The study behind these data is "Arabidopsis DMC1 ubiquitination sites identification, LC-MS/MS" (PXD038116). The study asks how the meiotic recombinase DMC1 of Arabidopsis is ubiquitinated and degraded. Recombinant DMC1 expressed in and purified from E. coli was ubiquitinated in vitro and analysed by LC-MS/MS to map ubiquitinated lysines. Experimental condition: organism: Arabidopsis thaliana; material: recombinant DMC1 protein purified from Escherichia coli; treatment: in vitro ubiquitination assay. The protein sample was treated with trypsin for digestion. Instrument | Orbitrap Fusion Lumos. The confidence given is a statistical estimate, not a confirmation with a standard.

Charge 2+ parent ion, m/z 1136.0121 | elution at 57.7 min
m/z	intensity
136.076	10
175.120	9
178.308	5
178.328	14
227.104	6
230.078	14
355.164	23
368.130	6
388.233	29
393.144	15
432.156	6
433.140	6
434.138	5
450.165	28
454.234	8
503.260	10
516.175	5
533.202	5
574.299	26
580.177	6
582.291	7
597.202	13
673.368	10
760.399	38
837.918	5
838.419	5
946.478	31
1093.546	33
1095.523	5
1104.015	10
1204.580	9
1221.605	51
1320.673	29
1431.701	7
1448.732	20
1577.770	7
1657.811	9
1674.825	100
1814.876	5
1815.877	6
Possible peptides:
  NDYGM[+15.9949]PEQVQFWSVADNVR - 99%
Molecular formula: C99H143N27O33S
Monoisotopic mass: 2270.0062 Da
Precursor mass error: +1.5 ppm
Share of listed intensity explained: 93%
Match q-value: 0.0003
Measured neutral mass: 2270.010 Da
Order not shown by the fragments: N1-D2, N17-V18
Fragment matches: 136.076 immonium Y, 175.120 y1, 227.104 internal PE, 230.078 b2, 355.164 internal PEQ, 368.130 internal YGM[+15.9949], 388.233 y3, 393.144 b3, 432.156 b4-H2O, 433.140 b4-NH3, 450.165 b4, 454.234 internal PEQV, 503.260 y4, 533.202 b5-CH4SO, 574.299 y5, 580.177 b5-NH3, 582.291 internal PEQVQ, 597.202 b5, 673.368 y6, 760.399 y7, 837.918 y14 2+, 838.419 y14 2+ isotope, 946.478 y8, 1093.546 y9, 1104.015 prec-CH4SO 2+, 1204.580 y10-NH3, 1221.605 y10, 1320.673 y11, 1431.701 y12-NH3, 1448.732 y12, 1577.770 y13, 1657.811 y14-NH3, 1674.825 y14